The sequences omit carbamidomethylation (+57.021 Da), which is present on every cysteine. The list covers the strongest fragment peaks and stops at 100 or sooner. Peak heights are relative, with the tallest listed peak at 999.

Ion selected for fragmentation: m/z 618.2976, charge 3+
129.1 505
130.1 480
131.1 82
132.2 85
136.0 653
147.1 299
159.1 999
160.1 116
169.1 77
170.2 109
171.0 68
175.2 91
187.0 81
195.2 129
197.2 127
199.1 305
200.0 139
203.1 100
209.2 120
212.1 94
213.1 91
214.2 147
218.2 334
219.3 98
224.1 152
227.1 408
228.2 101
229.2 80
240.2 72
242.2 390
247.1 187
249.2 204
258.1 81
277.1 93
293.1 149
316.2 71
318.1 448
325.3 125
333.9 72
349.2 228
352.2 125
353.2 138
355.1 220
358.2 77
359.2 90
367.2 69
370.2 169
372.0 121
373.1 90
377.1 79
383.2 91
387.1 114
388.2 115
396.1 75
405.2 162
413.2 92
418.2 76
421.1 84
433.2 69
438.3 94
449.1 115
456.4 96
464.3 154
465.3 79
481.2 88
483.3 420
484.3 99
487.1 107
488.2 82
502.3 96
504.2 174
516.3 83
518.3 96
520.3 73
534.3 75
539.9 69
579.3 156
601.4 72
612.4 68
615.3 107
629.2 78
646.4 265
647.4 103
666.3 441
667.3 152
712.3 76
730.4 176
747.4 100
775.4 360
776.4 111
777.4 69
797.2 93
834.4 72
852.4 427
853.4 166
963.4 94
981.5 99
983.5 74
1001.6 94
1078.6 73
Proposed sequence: KLQLYEPEWSDDMAK
Assignment confidence: 0.99
Also possible: nothing close
Chemical formula: C83H125N19O27S | Precursor error: -0.2 ppm | Intensity explained: 48% | Observed mass: 1851.871 Da | Order not fixed by the main ion series: K1-L2
Peaks accounted for: {"y1": 147.1, "y2": 218.2, "y3": 349.2, "y3 2+": 175.2, "y4": 464.3, "y5": 579.3, "y6": 666.3, "y7": 852.4, "y8": 981.5, "y9": 1078.6, "y9 2+": 539.9, "b2": 242.2, "b3": 370.2, "b4": 483.3, "b5": 646.4, "b6": 775.4, "b6 2+": 388.2, "b8": 1001.6, "y1-H2O": 129.1, "y7-H2O": 834.4, "b3-NH3": 353.2, "b8-H2O": 983.5, "a2": 214.2, "a6": 747.4, "precursor-H2O 3+": 612.4, "imm. Y": 136.0, "imm. W": 159.1, "b4 M+1": 484.3, "b5 M+1": 647.4, "y6 M+1": 667.3, "b6 M+1": 776.4, "y7 M+1": 853.4}

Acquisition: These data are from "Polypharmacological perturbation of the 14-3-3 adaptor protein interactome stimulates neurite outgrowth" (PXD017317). Origin (species): Rattus norvegicus. Sample details: material: cortical neuron lysate; time: 7 days in vitro; extract: GST-14-3-3 epsilon pull-down. The digestion used trypsin. Instrument used: Orbitrap Fusion. MS2 resolution: low (0.5 m/z tolerance).